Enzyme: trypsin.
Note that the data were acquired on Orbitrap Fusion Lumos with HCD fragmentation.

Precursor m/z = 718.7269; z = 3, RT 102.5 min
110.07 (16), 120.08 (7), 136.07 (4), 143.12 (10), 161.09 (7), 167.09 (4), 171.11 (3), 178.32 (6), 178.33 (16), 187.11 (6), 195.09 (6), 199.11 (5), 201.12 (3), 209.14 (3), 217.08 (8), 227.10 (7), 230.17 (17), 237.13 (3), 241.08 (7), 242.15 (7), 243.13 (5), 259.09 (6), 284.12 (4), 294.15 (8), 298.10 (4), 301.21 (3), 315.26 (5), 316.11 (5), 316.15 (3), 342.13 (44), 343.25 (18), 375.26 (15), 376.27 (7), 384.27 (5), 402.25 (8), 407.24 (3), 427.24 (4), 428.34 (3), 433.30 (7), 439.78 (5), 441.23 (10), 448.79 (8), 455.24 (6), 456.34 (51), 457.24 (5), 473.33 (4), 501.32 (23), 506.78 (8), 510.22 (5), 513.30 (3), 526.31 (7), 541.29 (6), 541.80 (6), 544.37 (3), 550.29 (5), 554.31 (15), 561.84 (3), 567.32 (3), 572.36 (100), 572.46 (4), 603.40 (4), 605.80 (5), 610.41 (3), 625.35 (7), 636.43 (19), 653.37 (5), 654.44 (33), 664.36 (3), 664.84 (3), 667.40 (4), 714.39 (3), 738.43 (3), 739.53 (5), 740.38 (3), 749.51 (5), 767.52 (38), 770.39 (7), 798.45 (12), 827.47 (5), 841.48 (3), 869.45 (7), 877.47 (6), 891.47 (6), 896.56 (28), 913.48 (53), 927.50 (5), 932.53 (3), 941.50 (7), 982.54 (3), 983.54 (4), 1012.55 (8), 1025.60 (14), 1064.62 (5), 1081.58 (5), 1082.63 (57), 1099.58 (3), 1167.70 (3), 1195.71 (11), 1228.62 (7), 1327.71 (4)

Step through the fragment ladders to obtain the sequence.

The precursor ion (m/z 718.7269, charge 3+) has a neutral mass of 2153.159 Da.

y series read C-terminus first; origin at water plus a proton (19.018):
y2 161.09: +142.07 = a gap consistent with A + A
y? 567.32: +406.23 = an open gap
y? 714.39: +147.07 = F
y? 827.47: +113.08 = L/I
Remainder from the last y ion to MH+: 1326.70 = an open gap

In the b series, reading runs from the N-terminus and begins at a proton (1.007):
b1 301.21: +300.20 = A with the terminal +229.16
b2 402.25: +101.04 = T
b3 501.32: +99.07 = V
b4 572.36: +71.04 = A
b6 798.45: +226.09 = a gap that fits E + P (order open)
b7 913.48: +115.03 = D
b8 1012.55: +99.07 = V
b9 1099.58: +87.03 = S
b10 1228.62: +129.04 = E

Between the cleavages of b 1228.62 and y 827.47, by the precursor mass: 99.08 = V

Result: [TMT6plex]-ATVA<226.09>DVSEVLF<406.23><142.07>, incomplete where a mass is shown. Mass does not tell L from I, so L stands for either.

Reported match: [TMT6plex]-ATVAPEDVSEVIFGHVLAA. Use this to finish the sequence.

226.09 = PE (calculated 226.095)
406.23 = GHVL (calculated 406.233)
142.07 = AA (calculated 142.074)
Its calculated mass is 2153.157 Da, and the precursor gives 2153.159.

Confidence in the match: 99%
Peak labels: 110.07 imm. H | 120.08 imm. F | 161.09 y2 | 230.17 whole tag | 294.15 int. GHV | 301.21 b1 | 316.15 int. VSE | 342.13 int. PED | 402.25 b2 | 407.24 int. GHVL | 441.23 int. FGHV | 455.24 int. IFGH | 473.33 a3 | 501.32 b3 | 544.37 a4 | 567.32 y6 | 572.36 b4 | 714.39 y7 | 798.45 b6 | 827.47 y8 | 891.47 b15++ | 913.48 b7 | 1012.55 b8 | 1081.58 b9-H2O | 1099.58 b9 | 1228.62 b10